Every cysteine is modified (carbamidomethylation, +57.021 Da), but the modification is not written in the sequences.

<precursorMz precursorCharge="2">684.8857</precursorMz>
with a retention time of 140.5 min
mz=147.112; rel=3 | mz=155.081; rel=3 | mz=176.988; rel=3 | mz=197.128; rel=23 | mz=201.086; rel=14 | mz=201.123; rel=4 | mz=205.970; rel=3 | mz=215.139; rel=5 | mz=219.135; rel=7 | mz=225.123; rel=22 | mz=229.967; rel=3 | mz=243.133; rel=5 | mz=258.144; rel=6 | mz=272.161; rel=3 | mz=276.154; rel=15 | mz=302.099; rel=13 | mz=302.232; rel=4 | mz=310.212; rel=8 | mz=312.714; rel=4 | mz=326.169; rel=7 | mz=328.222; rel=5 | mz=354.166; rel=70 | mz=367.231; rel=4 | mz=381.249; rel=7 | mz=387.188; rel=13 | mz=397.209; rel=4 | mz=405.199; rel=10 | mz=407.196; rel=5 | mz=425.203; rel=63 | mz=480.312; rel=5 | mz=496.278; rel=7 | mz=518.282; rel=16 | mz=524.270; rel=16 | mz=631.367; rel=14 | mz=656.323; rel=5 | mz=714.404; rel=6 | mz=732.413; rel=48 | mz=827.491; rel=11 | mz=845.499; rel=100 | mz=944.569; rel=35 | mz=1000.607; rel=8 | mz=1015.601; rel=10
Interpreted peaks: 147.112 = y1, 197.128 = a2, 201.086 = int(EA), 215.139 = int(LT), 225.123 = b2, 243.133 = int(IE), 258.144 = y2-H2O, 276.154 = y2, 310.212 = int(LTL-H2O), 326.169 = a3, 328.222 = int(LTL), 354.166 = b3, 387.188 = y3-H2O, 397.209 = a4, 405.199 = y3, 407.196 = b4-H2O, 425.203 = b4, 496.278 = a5, 518.282 = y4, 524.270 = b5, 631.367 = y5, 714.404 = y6-H2O, 732.413 = y6, 827.491 = y7-H2O, 845.499 = y7, 944.569 = y8, 1015.601 = y9
Top hit: (-17.03)-QIEAVLTLLEEK
Confidence: 99%
Calculated monoisotopic mass: 1367.7548 Da; Bonds covered: 10 of 11; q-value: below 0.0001; Order taken from the database: Q1-I2

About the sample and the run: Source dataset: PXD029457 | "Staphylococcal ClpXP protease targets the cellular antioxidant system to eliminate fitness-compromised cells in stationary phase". Sample species: Staphylococcus aureus. The peptides come from proteins digested with trypsin. The experiment used Orbitrap Fusion Lumos as its mass spectrometer.